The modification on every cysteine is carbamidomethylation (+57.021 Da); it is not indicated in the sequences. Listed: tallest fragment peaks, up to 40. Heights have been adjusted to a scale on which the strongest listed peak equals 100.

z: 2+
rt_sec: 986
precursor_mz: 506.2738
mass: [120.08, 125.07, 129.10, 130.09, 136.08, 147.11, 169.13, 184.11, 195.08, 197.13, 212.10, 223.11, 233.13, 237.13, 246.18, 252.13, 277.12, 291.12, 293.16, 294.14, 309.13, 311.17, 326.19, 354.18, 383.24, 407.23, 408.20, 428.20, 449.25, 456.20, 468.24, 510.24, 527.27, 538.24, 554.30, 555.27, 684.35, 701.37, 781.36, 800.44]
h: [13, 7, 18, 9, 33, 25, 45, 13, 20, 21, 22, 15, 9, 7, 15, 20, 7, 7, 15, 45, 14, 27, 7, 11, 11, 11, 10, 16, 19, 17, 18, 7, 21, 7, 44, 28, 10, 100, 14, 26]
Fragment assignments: 147.11 is y1, 246.18 is y2, 383.24 is y3, 554.30 is y5, 701.37 is y6, 800.44 is y7, 449.25 is y8++, 212.10 is b2, 311.17 is b3, 129.10 is y1-H2O, 130.09 is y1-NH3, 684.35 is y6-NH3, 195.08 is b2-NH3, 293.16 is b3-H2O, 294.14 is b3-NH3, 184.11 is a2, 169.13 is int. PV-CO, 197.13 is int. PV, 237.13 is int. HV, 309.13 is int. GNH, 408.20 is int. GNHV, 456.20 is int. FGNH, 120.08 is immonium F
Candidates: {"NPVFGNHVK": 0.99}
Modifications: none
Chemical formula: C46H70N14O12
Bonds covered: 7 of 8
Protein: Nucleoporin NUP159 (NUP159, P40477)
Residues: 841-849
Taxon: Saccharomyces cerevisiae
Order not shown by the fragments: G5-N6

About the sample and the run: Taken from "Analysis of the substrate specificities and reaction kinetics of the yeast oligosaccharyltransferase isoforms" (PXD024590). The sample originates from Saccharomyces cerevisiae. Sample conditions: strain: BY4742 derivative; material: purified oligosaccharyltransferase complex; genotype: OST3 complex only (ost6 deletion, OST3 overexpression, OST4-1D4 tag); extract: tryptic peptides, EndoH deglycosylated. Proteins were subjected to digestion with trypsin. Spectra from Q Exactive, fragmentation method HCD.